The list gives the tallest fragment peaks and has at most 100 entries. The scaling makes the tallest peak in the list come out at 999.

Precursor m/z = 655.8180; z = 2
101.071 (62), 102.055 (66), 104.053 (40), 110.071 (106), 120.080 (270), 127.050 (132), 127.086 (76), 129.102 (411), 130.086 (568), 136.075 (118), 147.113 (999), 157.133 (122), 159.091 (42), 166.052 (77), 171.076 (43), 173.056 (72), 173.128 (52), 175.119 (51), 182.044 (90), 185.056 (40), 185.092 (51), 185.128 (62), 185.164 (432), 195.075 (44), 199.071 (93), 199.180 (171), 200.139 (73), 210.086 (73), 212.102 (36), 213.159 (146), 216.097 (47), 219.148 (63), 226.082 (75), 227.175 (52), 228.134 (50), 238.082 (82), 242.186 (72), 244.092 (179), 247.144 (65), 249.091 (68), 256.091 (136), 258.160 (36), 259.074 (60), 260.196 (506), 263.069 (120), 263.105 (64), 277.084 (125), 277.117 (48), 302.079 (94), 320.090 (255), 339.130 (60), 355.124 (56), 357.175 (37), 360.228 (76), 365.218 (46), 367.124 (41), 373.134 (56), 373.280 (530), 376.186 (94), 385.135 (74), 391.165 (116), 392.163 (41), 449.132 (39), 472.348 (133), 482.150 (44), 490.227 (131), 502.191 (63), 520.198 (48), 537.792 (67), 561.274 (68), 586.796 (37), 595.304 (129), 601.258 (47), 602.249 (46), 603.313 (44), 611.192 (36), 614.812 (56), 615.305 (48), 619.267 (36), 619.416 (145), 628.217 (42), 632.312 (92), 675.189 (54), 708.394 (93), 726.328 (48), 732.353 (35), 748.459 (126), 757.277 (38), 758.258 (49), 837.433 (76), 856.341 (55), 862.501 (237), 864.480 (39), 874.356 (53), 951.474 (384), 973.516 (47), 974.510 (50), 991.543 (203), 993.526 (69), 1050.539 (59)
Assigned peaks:
- 147.113: y1+
- 260.196: y2+
- 373.280: y3+
- 472.348: y4+
- 619.416: y5+
- 748.459: y6+
- 862.501: y7+
- 991.543: y8+
- 173.056: b2+
- 320.090: b3+
- 449.132: b4+
- 129.102: y1-H2O+
- 130.086: y1-NH3+
- 242.186: y2-H2O+
- 974.510: y8-NH3+
- 561.274: y9-NH3++
- 256.091: b3-CH4SO+
- 302.079: b3-H2O+
- 385.135: b4-CH4SO+
- 628.217: b6-CH4SO+
- 675.189: b6-NH3+
- 874.356: b8-CH4SO+
- 355.124: ENE-H2O internal
- 360.228: FVL internal
- 373.134: ENE internal
- 376.186: EFV internal
- 490.227: NEFV internal
- 102.055: immonium E
- 104.053: immonium M
- 120.080: immonium F
Top candidate: GDM(ox)ENEFVLIK (confidence 0.99)
Formula: C57H91N13O20S
Precursor error: -0.7 ppm
Explained intensity: 51%
Cleavages seen: 9 of 10
Precursor neutral mass: 1309.621 Da
Order not fixed by the main ion series: G1-D2

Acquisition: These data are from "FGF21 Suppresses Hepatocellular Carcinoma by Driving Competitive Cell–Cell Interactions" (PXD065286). Organism of origin: Canis lupus familiaris. Experimental condition: strain: MDCK; material: cells; genotype: FLAG-tagged ASK1 stable expression with tetracycline-inducible Scrib shRNA; extract: biotin switch, anti-FLAG immunoprecipitation of ASK1, trypsin digest. Proteins were digested with trypsin. Acquisition instrument: Q Exactive.